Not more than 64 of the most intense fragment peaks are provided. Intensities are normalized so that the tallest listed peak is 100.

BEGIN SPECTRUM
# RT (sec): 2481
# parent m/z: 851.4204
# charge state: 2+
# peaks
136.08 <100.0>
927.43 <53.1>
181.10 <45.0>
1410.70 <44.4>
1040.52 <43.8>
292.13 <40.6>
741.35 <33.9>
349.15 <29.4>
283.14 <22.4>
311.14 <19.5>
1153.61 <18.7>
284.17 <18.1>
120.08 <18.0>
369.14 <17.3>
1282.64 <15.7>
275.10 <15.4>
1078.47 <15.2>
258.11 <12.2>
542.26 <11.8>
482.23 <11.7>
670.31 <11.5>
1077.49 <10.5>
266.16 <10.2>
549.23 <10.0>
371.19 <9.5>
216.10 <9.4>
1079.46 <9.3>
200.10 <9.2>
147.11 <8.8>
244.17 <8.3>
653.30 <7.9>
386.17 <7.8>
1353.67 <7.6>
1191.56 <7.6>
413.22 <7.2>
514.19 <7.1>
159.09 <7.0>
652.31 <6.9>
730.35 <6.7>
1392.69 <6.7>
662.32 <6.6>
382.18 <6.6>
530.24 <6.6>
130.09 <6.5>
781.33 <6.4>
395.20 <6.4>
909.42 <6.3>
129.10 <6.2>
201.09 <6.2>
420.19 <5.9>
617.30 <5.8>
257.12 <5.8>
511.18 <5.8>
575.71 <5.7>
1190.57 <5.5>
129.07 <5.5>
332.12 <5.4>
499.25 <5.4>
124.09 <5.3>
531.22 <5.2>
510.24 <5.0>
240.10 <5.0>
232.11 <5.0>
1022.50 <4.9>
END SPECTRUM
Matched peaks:
| m/z | ion |
|---|---|
| 147.11 | y1 |
| 284.17 | y2 |
| 413.22 | y3 |
| 542.26 | y4 |
| 670.31 | y5 |
| 741.35 | y6 |
| 927.43 | y7 |
| 1040.52 | y8 |
| 1153.61 | y9 |
| 1282.64 | y10 |
| 1353.67 | y11 |
| 1410.70 | y12 |
| 292.13 | b2 |
| 349.15 | b3 |
| 420.19 | b4 |
| 549.23 | b5 |
| 662.32 | b6 |
| 129.10 | y1-H2O |
| 130.09 | y1-NH3 |
| 266.16 | y2-H2O |
| 395.20 | y3-H2O |
| 652.31 | y5-H2O |
| 909.42 | y7-H2O |
| 1022.50 | y8-H2O |
| 1392.69 | y12-H2O |
| 275.10 | b2-NH3 |
| 332.12 | b3-NH3 |
| 531.22 | b5-H2O |
| 129.07 | int GA |
| 200.10 | int AQ |
| 201.09 | int AE |
| 240.10 | int QE-H2O |
| 257.12 | int QGA |
| 258.11 | int QE |
| 371.19 | int GAEI |
| 136.08 | imm(Y) |
| 159.09 | imm(W) |
Best hit: YQGAEILWAQEEHK (99%)
Formula: C77H112N20O24 | Precursor mass error: +6.1 ppm | Residues whose order the peaks leave open: Y1-Q2

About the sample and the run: Digestion of the proteins employed trypsin. Tandem mass spectra were obtained by HCD.